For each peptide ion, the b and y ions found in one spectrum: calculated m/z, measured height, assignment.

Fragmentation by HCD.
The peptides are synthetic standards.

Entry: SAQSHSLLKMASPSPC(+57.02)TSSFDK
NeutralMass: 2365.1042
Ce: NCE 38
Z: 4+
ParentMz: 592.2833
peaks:
147.113 (79) "y1", 159.076 (52) "b2", 262.140 (58) "y2", 287.135 (12) "b3", 374.167 (10) "b4",
409.208 (39) "y3", 471.205 (77) "y8++", 496.240 (46) "y4", 542.284 (10) "b10++", 583.272 (67) "y5",
598.258 (44) "b6", 621.319 (29) "b12++", 669.845 (11) "b13++", 684.320 (100) "y6", 711.342 (63) "b7",
713.361 (24) "b14++", 824.426 (91) "b8", 844.351 (74) "y7", 941.403 (75) "y8", 1083.562 (9) "b10",
1154.599 (9) "b11"
//

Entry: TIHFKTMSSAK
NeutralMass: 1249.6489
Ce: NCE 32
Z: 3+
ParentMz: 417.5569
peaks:
147.113 (52) "y1", 215.139 (15) "b2", 218.150 (29) "y2", 262.131 (1) "y5++", 305.182 (28) "y3",
312.655 (2) "y6++", 314.184 (2) "b5++", 352.198 (40) "b3", 364.708 (1) "b6++", 376.702 (6) "y7++",
392.214 (79) "y4", 450.236 (15) "y8++", 499.266 (9) "b4", 518.766 (100) "y9++", 523.254 (47) "y5",
575.308 (6) "y10++", 624.302 (68) "y6", 627.361 (4) "b5", 728.409 (2) "b6", 752.397 (47) "y7",
899.466 (47) "y8"
//

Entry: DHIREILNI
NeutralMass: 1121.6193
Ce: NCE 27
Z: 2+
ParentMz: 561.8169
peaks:
132.102 (12) "y1", 246.145 (43) "y2", 253.093 (41) "b2", 326.164 (12) "b5++", 359.229 (7) "y3",
366.177 (9) "b3", 382.706 (43) "b6++", 439.248 (53) "b7++", 496.270 (100) "b8++", 504.303 (9) "y8++",
522.278 (4) "b4", 601.356 (1) "y5", 651.321 (13) "b5", 757.457 (17) "y6", 764.405 (44) "b6",
870.541 (29) "y7", 877.489 (94) "b7", 991.532 (34) "b8"
//

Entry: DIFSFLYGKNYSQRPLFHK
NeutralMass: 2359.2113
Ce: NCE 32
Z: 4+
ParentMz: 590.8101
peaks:
147.113 (29) "y1", 229.118 (38) "b2", 284.172 (14) "y2", 376.187 (7) "b3", 431.240 (4) "y3",
463.219 (4) "b4", 546.623 (14) "y13+++", 584.318 (14) "y14+++", 633.341 (28) "y15+++", 641.377 (6) "y5",
645.341 (15) "y10++", 662.351 (36) "y16+++", 709.389 (9) "y11++", 711.374 (100) "y17+++", 737.899 (59) "y12++",
819.431 (82) "y13++", 875.973 (31) "y14++", 949.507 (20) "y15++", 993.023 (7) "y16++", 1175.632 (5) "y9"
//

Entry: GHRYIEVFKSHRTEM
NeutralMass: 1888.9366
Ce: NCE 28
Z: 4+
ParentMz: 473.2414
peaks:
150.058 (38) "y1", 176.098 (14) "b3++", 195.088 (19) "b2", 257.630 (18) "b4++", 314.172 (57) "b5++",
337.158 (15) "y5++", 378.693 (54) "b6++", 380.674 (27) "y6++", 406.552 (8) "b10+++", 428.227 (31) "b7++",
444.721 (14) "y7++", 501.761 (13) "b8++", 514.252 (19) "b4", 518.256 (53) "y8++", 536.250 (12) "y4",
565.959 (75) "y13+++", 567.790 (63) "y9++", 580.969 (37) "b14+++", 611.646 (18) "y14+++", 627.336 (24) "b5",
632.311 (100) "y10++", 673.309 (22) "y5", 756.379 (23) "b6", 760.341 (35) "y6", 855.447 (9) "b7"
//

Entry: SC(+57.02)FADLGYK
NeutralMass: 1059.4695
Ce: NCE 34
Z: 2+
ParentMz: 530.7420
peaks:
147.113 (14) "y1", 248.070 (52) "b2", 310.176 (19) "y2", 367.198 (34) "y3", 395.138 (4) "b3",
407.211 (1) "y7++", 480.282 (47) "y4", 487.226 (5) "y8++", 595.309 (22) "y5", 666.346 (51) "y6",
813.414 (100) "y7", 973.445 (2) "y8"
//

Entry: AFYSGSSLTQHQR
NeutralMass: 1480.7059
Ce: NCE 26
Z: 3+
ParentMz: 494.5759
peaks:
175.119 (2) "y1", 219.113 (18) "b2", 220.622 (1) "y3++", 303.178 (4) "y2", 335.175 (1) "y5++",
382.176 (2) "b3", 391.717 (1) "y6++", 435.233 (3) "y7++", 440.236 (5) "y3", 469.208 (1) "b4",
478.749 (4) "y8++", 507.260 (25) "y9++", 550.776 (59) "y10++", 568.295 (4) "y4", 632.307 (100) "y11++",
669.343 (9) "y5", 705.842 (5) "y12++", 782.427 (3) "y6", 869.459 (3) "y7", 956.491 (1) "y8",
1013.512 (3) "y9", 1100.544 (1) "y10"
//

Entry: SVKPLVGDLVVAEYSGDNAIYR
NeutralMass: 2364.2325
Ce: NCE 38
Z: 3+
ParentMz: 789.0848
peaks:
175.119 (55) "y1", 187.108 (7) "b2", 338.182 (32) "y2", 398.732 (15) "b8++", 451.266 (8) "y3",
455.274 (10) "b9++", 522.303 (14) "y4", 624.408 (11) "b6", 636.346 (75) "y5", 751.373 (14) "y6",
796.456 (54) "b8", 808.395 (61) "y7", 895.427 (100) "y8", 909.540 (55) "b9", 1008.609 (35) "b10",
1058.490 (65) "y9", 1187.533 (35) "y10", 1258.570 (44) "y11", 1357.638 (20) "y12"
//